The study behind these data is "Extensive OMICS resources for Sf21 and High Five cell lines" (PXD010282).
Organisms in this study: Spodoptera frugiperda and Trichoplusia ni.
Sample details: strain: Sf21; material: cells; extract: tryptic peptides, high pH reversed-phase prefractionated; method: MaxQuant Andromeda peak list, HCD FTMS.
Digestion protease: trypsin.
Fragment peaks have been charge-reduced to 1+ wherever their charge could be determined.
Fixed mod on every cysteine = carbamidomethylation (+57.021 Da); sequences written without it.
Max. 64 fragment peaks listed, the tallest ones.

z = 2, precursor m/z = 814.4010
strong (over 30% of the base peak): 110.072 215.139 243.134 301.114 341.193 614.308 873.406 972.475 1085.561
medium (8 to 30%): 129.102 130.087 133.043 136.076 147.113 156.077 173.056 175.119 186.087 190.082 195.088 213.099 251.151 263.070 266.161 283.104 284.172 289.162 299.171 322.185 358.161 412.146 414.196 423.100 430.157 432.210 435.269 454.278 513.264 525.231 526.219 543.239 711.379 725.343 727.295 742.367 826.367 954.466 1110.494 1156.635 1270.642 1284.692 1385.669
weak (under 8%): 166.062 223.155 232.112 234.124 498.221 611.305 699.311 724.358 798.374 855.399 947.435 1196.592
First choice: IEDGQLVMQCLGHK
P(correct): 99%
Modifications: only the fixed ones
Monoisotopic mass: 1626.7858 Da
Mass error: +1.0 ppm
Share of listed intensity explained: 70%
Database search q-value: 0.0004
Protein's organism: Spodoptera frugiperda
Stretches of unproven order: I1-E2, G4-Q5
Ion assignments: 873.406 y7, 972.475 y8, 215.139 a2, 301.114 int DGQ, 110.072 imm H, 1085.561 y9, 243.134 b2, 341.193 y3, 614.308 y5, 284.172 y2, 186.087 int GQ, 414.196 int DGQL, 725.343 y6-NH3, 195.088 int GH, 1385.669 y12, 742.367 y6, 358.161 b3, 543.239 b5, 454.278 y4, 133.043 imm C(cam), 430.157 int EDGQ, 1270.642 y11, 266.161 y2-H2O, 299.171 int GQL, 147.113 y1, 129.102 y1-H2O, 525.231 b5-H2O, 173.056 int DG, 526.219 b5-NH3, 130.087 y1-NH3, 1196.592 y10-NH3